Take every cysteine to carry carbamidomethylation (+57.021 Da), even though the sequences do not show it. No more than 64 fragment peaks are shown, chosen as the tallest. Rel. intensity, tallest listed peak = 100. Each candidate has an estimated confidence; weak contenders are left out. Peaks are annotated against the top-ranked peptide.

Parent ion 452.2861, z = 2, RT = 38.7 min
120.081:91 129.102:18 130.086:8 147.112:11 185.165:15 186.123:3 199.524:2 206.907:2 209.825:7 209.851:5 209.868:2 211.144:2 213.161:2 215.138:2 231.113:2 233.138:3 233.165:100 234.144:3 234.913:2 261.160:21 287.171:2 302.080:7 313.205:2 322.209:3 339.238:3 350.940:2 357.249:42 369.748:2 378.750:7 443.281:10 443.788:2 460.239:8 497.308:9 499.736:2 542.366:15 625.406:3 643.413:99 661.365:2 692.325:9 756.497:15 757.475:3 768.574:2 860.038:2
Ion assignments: 120.081 immonium F; 129.102 y1-18; 130.086 y1-17; 147.112 y1; 186.123 internal GK; 211.144 internal PI; 215.138 internal LT; 233.165 a2; 261.160 b2; 287.171 internal TGK; 313.205 y6-18(2+); 322.209 y6(2+); 339.238 y3-18; 357.249 y3; 369.748 y7-18(2+); 378.750 y7(2+); 443.281 precursor-18(2+); 542.366 y5; 625.406 y6-18; 643.413 y6; 756.497 y7
Peptide: FLTGKPIK, 0.99
Chemical formula: C44H74N10O10 | Error: -1.4 ppm | Intensity explained: 83% | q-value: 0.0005 | Observed mass: 902.558 Da

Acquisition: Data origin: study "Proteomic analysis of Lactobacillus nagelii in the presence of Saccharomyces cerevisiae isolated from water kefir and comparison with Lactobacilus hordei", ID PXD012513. Experimental condition: organism: Liquorilactobacillus hordei; strain: TMW 1.1822; material: whole culture cells; treatment: none (single culture); time: 10 hour; medium: water kefir medium. The proteins underwent trypsin digestion. The mass spectrometer used was Q Exactive HF, with HCD as the fragmentation method.